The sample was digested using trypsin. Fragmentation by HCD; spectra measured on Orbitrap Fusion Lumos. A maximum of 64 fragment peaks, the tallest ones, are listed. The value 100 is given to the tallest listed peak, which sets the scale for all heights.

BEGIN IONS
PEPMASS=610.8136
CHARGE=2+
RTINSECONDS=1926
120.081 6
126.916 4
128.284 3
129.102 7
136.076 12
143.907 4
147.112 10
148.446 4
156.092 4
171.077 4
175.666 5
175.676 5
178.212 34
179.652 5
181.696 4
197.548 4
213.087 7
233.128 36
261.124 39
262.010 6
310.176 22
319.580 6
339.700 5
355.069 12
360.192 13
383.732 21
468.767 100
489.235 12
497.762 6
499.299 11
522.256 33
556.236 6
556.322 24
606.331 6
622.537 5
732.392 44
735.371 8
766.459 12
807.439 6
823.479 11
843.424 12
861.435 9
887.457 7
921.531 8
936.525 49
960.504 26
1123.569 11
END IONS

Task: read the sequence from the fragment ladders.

The precursor at m/z 610.8136 with charge 2+ has a neutral mass of 1219.613 Da.

y ladder, starting at 19.018 for water plus a proton, read from the C-terminus:
y1 147.112: +128.094 = K
y2 310.176: +163.064 = Y
y4 522.256: +212.080 = possibly D + P (order not shown)
y6 732.392: +210.136 = possibly L/I + P (order not shown)
y7 861.435: +129.043 = E
y8 960.504: +99.069 = V
y9 1123.569: +163.065 = Y
Difference between MH+ and the last y ion: 97.05 = P

b series, reading in from the N-terminus, initial value a proton (1.007):
b2 261.124: +260.117 = possibly L/I + M(+15.99), or P + Y (order not shown)
b3 360.192: +99.068 = V
b4 489.235: +129.043 = E

Sequence with mass gaps: PYVE<210.136><212.080>YK.

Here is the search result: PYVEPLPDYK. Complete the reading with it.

The gap of 210.136 is PL, calculated 210.137.
The gap of 212.080 is PD, calculated 212.080.
Whole peptide: calculated 1219.612 Da, measured 1219.613.

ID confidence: 99%
Assigned peaks: 732.392 y6 | 261.124 b2 | 233.128 a2 | 522.256 y4 | 960.504 y8 | 310.176 y2 | 360.192 b3 | 489.235 b4 | 136.076 Y immonium | 843.424 y7-H2O | 1123.569 y9 | 147.112 y1 | 861.435 y7 | 129.102 y1-H2O | 213.087 internal PD